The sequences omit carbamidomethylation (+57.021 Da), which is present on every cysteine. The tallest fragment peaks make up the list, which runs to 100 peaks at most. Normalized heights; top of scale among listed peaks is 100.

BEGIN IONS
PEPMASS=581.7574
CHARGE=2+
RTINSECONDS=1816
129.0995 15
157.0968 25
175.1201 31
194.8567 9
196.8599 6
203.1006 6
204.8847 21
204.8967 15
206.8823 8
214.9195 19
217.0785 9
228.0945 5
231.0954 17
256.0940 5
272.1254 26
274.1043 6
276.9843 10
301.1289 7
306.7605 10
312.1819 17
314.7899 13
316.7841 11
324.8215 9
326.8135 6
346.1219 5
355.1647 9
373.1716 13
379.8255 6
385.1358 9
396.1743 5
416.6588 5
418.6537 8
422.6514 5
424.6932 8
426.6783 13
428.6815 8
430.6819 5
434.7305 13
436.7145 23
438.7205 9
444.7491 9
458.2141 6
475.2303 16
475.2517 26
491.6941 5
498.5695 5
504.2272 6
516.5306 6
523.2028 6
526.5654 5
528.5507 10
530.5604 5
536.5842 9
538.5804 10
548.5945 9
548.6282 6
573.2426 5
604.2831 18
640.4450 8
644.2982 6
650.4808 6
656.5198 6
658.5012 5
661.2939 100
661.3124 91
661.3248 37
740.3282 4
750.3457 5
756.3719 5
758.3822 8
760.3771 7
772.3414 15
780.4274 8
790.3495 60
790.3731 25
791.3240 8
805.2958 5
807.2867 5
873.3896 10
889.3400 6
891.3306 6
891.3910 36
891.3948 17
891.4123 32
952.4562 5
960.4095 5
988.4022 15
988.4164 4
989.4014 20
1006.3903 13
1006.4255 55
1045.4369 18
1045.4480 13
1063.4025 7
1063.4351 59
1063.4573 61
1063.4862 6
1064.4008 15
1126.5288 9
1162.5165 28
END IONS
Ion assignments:
b2+: 157.10
y1+: 175.12
int. GDT-H2O: 256.09
b3+: 272.13
int. GDT: 274.10
y2+: 312.18
b4-H2O+: 355.16
b4+: 373.17
y3-NH3+: 458.21
precursor-NH3++: 573.24
y4+: 604.28
y5+: 661.31
y6-H2O+: 772.34
y6+: 790.35
y7-H2O+: 873.39
y7+: 891.39
a9+: 960.41
b9+: 988.40
y8-H2O+: 988.42
y8-NH3+: 989.40
y8+: 1006.43
y9-H2O+: 1045.44
y9+: 1063.44
precursor+: 1162.52
Peptide candidates: {"VGDTEGEYHR": 0.99}
Molecular formula: C48H71N15O19
Calculated monoisotopic mass: 1161.5051 Da
Cleavages seen: 8 of 9
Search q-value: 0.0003

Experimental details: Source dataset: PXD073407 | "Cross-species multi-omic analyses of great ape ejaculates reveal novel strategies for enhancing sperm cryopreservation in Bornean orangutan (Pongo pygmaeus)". Organisms in this study: Pan troglodytes and Pongo pygmaeus. The peptides come from proteins digested with trypsin. Analysis was carried out on Orbitrap Fusion.